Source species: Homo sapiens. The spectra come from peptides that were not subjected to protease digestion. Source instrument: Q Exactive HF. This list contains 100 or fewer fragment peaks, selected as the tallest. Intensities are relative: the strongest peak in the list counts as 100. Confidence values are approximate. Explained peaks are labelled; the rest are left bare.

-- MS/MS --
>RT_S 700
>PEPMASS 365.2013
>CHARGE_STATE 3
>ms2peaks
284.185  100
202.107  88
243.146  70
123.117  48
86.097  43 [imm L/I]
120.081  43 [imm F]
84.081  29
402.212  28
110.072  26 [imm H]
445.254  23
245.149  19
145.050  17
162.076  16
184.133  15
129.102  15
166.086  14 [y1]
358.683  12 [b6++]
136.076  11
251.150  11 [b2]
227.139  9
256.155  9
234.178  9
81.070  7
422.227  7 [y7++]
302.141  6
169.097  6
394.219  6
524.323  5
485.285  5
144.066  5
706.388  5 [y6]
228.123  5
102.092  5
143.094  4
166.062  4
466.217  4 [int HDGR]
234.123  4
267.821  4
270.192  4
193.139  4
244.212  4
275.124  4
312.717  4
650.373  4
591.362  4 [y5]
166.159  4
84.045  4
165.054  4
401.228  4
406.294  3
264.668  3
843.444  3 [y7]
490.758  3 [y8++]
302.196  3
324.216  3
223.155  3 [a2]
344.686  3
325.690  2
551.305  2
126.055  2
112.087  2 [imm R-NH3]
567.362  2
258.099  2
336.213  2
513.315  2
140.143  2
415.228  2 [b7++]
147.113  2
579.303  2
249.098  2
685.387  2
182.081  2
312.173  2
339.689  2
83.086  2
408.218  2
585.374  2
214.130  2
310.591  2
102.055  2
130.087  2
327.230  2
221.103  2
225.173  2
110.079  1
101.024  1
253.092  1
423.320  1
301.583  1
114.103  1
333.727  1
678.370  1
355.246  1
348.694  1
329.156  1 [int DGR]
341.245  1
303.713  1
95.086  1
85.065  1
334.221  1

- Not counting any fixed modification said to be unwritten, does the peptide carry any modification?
  No reportable modification.

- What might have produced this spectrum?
  LHHDGRIVF, 0.99

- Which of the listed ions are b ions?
  b2, b6 and b7.